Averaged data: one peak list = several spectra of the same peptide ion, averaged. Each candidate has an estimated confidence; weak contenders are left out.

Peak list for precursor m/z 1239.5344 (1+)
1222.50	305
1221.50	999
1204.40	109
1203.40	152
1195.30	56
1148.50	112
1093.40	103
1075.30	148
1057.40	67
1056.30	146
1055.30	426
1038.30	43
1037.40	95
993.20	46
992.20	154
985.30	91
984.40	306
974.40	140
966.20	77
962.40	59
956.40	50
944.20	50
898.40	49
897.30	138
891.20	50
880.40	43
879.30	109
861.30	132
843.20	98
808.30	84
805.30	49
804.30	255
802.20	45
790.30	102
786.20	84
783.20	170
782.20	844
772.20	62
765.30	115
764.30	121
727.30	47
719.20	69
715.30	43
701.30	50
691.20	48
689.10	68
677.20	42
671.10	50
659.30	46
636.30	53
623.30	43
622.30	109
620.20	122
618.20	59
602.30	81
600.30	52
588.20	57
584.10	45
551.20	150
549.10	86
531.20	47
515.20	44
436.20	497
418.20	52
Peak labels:
436.20 → y4
551.20 → y5
622.30 → y6
623.30 → y6 M+1
764.30 → y7-18
782.20 → y7
783.20 → y7 M+1
786.20 → b8-18
804.30 → b8
805.30 → b8 M+1
843.20 → b9-18
861.30 → b9
879.30 → y8-18
880.40 → y8-18 M+1
897.30 → y8
898.40 → y8 M+1
974.40 → b10-18
984.40 → y9
985.30 → y9 M+1
992.20 → b10
993.20 → b10 M+1
1037.40 → y10-18
1038.30 → y10-18 M+1
1055.30 → y10
1056.30 → y10 M+1
1075.30 → b11-18
1093.40 → b11
1221.50 → parent-18
Sequences that fit: {"AIASDC[Carbamidomethyl]ADGMTK": 0.99}
PTMs: carbamidomethylation on C6
Matched intensity: 68%
Bonds covered: 10 of 11
Protein: Dihydrolipoyl dehydrogenase (lpdA, P0A9P0)
Location: 387-398
Protein's organism: Escherichia coli
Order not shown by the fragments: A1-I2

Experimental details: Organism(s): Escherichia coli. Fragmentation | CID. Expect fragment mass errors of up to 0.5 m/z.